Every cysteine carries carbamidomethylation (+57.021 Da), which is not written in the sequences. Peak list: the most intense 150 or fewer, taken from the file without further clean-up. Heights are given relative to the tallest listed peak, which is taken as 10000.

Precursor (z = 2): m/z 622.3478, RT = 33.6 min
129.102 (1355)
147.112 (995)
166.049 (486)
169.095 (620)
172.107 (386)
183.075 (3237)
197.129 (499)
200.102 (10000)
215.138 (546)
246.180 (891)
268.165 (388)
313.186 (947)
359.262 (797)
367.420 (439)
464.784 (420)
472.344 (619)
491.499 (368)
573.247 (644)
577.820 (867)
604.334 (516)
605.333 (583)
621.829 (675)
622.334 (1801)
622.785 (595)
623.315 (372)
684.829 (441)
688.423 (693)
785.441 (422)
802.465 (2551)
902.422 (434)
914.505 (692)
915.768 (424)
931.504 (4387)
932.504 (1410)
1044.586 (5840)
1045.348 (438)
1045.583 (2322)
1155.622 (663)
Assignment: AQIENTDLIVK
Estimated confidence: almost certain
Molecular formula: C54H94N14O19 | Mass error: -0.7 ppm | Cleavages seen: 8 of 10 | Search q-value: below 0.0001 | Protein's organism: Caenorhabditis elegans
Assignments:
147.112  y1
246.180  y2
359.262  y3
472.344  y4
688.423  y6
802.465  y7
931.504  y8
1044.586  y9
200.102  b2
313.186  b3
129.102  y1-H2O
785.441  y7-NH3
1155.622  y10-NH3
577.820  y10-H2O++
183.075  b2-NH3
172.107  a2
932.504  y8 isotope
1045.583  y9 isotope

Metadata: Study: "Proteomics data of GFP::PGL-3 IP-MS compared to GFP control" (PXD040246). The sample comes from Caenorhabditis elegans. Experimental condition: material: embryos; treatment: heat stress (26 °C); extract: GFP-Trap immunoprecipitation. Peptides were produced with trypsin as the protease. Mass spectrometer: Orbitrap Exploris 480. Fragmentation method: HCD.